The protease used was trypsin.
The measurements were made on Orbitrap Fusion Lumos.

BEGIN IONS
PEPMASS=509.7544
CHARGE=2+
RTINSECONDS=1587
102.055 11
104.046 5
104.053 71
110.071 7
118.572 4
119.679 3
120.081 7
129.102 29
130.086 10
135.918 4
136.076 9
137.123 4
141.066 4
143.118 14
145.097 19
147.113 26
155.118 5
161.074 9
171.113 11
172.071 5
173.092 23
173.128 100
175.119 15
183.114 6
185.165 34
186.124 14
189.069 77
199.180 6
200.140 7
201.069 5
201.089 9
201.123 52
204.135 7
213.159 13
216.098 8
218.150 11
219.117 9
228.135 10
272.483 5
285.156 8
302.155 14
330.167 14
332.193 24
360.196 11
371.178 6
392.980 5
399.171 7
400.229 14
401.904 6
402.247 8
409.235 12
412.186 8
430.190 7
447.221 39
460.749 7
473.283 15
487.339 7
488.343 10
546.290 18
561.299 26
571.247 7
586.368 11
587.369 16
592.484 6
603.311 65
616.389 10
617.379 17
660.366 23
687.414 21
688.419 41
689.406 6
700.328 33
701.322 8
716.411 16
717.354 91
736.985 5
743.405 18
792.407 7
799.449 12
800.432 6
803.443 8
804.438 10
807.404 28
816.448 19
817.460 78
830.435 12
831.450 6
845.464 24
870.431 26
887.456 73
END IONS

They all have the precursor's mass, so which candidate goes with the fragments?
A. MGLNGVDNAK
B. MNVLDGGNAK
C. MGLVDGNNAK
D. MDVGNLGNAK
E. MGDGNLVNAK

Selected: A, MGLNGVDNAK.

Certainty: 0.99
Peak assignments:
imm M: 104.05
y1-18: 129.10
y1-17: 130.09
internal-GL-28: 143.12
y1: 147.11
a2: 161.07
internal-GL: 171.11
internal-NG: 172.07
b2: 189.07
y2-18: 200.14
y2-17: 201.12
y2: 218.15
internal-LN: 228.14
internal-GLN: 285.16
b3: 302.16
y3: 332.19
b4-17: 399.17
y4-17: 430.19
y4: 447.22
y5: 546.29
y6: 603.31
y7-17: 700.33
y7: 717.35
y8: 830.44
y9-17: 870.43
y9: 887.46